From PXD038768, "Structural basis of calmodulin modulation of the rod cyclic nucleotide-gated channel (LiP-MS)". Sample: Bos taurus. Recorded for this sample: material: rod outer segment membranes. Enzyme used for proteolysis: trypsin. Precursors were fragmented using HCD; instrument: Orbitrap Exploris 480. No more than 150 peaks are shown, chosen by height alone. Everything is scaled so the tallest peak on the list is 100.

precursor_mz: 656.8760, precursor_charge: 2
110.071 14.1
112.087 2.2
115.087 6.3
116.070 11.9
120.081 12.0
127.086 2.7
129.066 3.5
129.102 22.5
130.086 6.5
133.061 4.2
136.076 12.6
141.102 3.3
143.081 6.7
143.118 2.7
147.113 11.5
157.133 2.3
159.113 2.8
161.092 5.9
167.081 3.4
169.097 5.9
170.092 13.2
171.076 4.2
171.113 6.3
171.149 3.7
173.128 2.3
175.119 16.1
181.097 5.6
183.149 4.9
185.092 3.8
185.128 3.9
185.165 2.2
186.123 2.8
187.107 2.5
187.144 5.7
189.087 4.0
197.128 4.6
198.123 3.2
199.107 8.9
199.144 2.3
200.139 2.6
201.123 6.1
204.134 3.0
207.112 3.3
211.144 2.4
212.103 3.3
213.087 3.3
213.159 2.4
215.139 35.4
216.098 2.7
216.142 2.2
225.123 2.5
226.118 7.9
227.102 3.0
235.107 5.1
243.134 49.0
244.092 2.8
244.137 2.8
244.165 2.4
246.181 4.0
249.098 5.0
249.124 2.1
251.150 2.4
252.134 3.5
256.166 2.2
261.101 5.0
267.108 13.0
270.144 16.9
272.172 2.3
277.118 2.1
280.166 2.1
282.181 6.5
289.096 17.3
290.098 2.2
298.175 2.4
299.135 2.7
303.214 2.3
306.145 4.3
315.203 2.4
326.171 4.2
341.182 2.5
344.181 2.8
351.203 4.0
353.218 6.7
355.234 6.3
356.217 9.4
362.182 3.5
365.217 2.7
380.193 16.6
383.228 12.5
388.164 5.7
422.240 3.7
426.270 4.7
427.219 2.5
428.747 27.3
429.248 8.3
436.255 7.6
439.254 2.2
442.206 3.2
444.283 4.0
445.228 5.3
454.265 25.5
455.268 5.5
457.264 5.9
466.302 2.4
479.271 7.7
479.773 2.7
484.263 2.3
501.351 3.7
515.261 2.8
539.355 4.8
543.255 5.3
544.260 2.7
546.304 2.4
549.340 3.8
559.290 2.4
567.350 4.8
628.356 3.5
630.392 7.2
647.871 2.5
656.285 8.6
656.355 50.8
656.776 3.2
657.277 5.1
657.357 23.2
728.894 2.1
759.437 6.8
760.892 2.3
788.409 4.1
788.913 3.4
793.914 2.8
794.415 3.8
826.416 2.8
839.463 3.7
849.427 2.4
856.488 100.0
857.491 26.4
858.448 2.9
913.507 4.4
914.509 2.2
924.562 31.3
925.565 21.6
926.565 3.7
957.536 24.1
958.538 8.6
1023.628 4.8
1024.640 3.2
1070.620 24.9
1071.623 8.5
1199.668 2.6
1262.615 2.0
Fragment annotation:
m/z 175.119: y1
m/z 303.214: y2
m/z 501.351: y4
m/z 630.392: y5
m/z 759.437: y6
m/z 856.488: y7
m/z 428.747: y7++
m/z 957.536: y8
m/z 479.271: y8++
m/z 1070.620: y9
m/z 1199.668: y10
m/z 243.134: b2
m/z 356.217: b3
m/z 457.264: b4
m/z 839.463: y7-NH3
m/z 225.123: b2-H2O
m/z 439.254: b4-H2O
m/z 215.139: a2
m/z 647.871: precursor-H2O++
m/z 326.171: int. ELT-H2O
m/z 344.181: int. ELT
m/z 112.087: R-NH3 immonium
m/z 216.142: a2 iso1
m/z 244.137: b2 iso1
m/z 429.248: y7++ iso1
m/z 479.773: y8++ iso1
m/z 857.491: y7 iso1
m/z 958.538: y8 iso1
m/z 1071.623: y9 iso1
Sequence: LELTPEEVVKR
Assignment confidence: secure, 99%
PTMs: none
Matched intensity: 36%
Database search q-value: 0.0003
Protein match: Retinal guanylyl cyclase 1 (GUCY2D, P55203)
Protein positions: 754-764
Organism: Bos taurus
Observed mass: 1311.737 Da